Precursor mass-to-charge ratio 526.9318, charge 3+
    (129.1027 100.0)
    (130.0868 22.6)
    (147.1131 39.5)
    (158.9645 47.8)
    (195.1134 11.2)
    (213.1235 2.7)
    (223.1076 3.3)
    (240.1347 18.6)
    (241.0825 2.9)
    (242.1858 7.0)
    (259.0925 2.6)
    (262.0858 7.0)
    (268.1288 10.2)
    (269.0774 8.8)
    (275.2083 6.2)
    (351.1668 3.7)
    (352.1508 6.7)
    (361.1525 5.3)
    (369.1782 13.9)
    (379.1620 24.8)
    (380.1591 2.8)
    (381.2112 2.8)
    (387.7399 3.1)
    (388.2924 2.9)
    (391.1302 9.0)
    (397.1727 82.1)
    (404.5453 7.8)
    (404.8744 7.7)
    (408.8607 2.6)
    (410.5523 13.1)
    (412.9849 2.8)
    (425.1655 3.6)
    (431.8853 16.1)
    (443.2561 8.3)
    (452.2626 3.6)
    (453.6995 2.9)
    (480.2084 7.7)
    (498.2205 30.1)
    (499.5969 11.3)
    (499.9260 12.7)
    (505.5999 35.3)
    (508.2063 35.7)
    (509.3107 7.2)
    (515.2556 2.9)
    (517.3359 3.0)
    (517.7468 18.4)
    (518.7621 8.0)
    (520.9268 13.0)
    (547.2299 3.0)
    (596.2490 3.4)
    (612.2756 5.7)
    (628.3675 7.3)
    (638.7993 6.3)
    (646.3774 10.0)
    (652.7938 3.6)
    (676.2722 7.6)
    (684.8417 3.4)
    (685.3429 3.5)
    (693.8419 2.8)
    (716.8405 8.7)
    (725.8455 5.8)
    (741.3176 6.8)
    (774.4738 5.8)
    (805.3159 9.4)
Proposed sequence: ERM(ox)NEEKEELKK
Chance of being right: 0.99
Molecular formula: C64H111N19O25S; Precursor error: +1.0 ppm; Share of listed intensity explained: 42%; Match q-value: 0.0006; From protein: TNFAIP3-interacting protein 1 (TNIP1, Q15025); Location: 481-492; Protein's organism: Homo sapiens
Interpreted peaks: y1-H2O = 129.1027, y1 = 147.1131, prec-CH4SO+++ = 505.5999, y1-NH3 = 130.0868, y10+++ = 431.8853, prec-H2O+++ = 520.9268, y5 = 646.3774, b6 = 805.3159, int M(ox)NE = 391.1302, b11++ = 716.8405, y7-H2O++ = 443.2561, b5 = 676.2722, y5-H2O = 628.3675, b6-CH4SO = 741.3176, y2 = 275.2083, y6 = 774.4738, b5-CH4SO = 612.2756, y7++ = 452.2626, b10++ = 652.7938, b9++ = 596.2490, y6++ = 387.7399, b4 = 547.2299, y4 = 517.3359, y3 = 388.2924

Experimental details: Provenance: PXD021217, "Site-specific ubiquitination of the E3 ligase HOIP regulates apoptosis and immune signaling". Taxonomy: Homo sapiens. Sample conditions: strain: HEK293T; material: cells; extract: GST-linear TUBE pulldown, in-gel tryptic digest. Cleaved with trypsin. Instrument: Q Exactive, HCD.